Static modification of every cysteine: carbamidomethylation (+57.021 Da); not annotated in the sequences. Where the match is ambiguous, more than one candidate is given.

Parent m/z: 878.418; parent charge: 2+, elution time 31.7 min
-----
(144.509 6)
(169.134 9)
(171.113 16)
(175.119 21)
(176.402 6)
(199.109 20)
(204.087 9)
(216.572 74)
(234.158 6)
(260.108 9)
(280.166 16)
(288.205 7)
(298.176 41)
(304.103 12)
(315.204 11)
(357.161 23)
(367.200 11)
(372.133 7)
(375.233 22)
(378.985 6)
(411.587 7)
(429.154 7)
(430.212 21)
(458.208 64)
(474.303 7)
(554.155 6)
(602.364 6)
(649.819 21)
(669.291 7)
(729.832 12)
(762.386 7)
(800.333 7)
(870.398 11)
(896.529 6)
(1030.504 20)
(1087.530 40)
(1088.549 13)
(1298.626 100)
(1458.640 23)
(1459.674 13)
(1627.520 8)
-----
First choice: TPVCPNGPGNCQVSLR
Match confidence: firm, 99%
Elemental formula: C71H118N24O24S2
Explained intensity: 70%
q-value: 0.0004
Residues the ladder does not order: T1-P2, P5-N6, P8-N10
Explained peaks:
a2 171.113
y1 175.119
b2 199.109
internal VC 260.108
b3-H2O 280.166
y2 288.205
b3 298.176
internal PVC 357.161
internal CPN 372.133
y3 375.233
internal CPNG 429.154
a4 430.212
b4 458.208
y4 474.303
y5 602.364
y12++ 649.819
b6 669.291
y13++ 729.832
y6 762.386
y9 1030.504
y10 1087.530
y12 1298.626
y13 1458.640

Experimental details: The material is from Bos taurus. Frozen pituitary tissue was bead-homogenised and the protein extracted, then digested with the PreOmics iST kit. Label-free LC-MS/MS used an M-Class UPLC coupled to a Q Exactive HF-X in random order. Proteins were quantified with MaxQuant. Peptides were generated by digestion with trypsin. Fragmentation used: HCD.